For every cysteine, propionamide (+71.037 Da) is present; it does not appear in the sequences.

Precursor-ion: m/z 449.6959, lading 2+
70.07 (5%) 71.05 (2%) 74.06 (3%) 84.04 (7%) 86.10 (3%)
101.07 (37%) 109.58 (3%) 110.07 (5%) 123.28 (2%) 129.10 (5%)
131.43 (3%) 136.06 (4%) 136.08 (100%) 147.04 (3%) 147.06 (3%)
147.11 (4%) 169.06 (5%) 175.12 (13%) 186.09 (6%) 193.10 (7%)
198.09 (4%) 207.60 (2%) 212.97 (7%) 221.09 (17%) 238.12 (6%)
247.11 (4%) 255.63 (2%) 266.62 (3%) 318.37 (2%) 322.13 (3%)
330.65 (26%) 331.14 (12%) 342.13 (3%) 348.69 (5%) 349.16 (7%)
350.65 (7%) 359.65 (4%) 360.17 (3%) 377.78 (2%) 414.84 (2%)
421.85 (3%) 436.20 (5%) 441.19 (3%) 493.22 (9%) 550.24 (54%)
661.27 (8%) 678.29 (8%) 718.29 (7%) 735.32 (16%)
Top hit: YGQGGSCR - 0.99
Modifications: only the fixed ones; Chemical formula: C35H55N13O13S; Matched intensity: 78%; Bond coverage: 7 of 7; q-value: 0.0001; Taxon: Bos taurus; Precursor neutral mass: 897.377 Da; Order not fixed by the main ion series: none
Fragment ions: 84.04 is imm(Q-NH3), 101.07 is imm(Q), 136.08 is imm(Y), 175.12 is y1, 186.09 is internal GQ, 193.10 is a2, 221.09 is b2, 247.11 is y4^2, 266.62 is y5-H2O^2, 330.65 is y6-H2O^2, 331.14 is b3-H2O, 349.16 is y2, 359.65 is y7-NH3^2, 436.20 is y3, 441.19 is prec-NH3^2, 493.22 is y4, 550.24 is y5, 661.27 is y6-NH3, 678.29 is y6, 718.29 is y7-NH3, 735.32 is y7

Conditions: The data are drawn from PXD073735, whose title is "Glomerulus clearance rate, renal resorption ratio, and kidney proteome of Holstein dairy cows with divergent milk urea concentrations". Organism of origin: Bos taurus. Sample conditions: strain: German Holstein; material: kidney cortex and medulla; medium: total mixed ration, 15% crude protein. Proteolysis was carried out with trypsin. Acquisition was done on Q Exactive HF.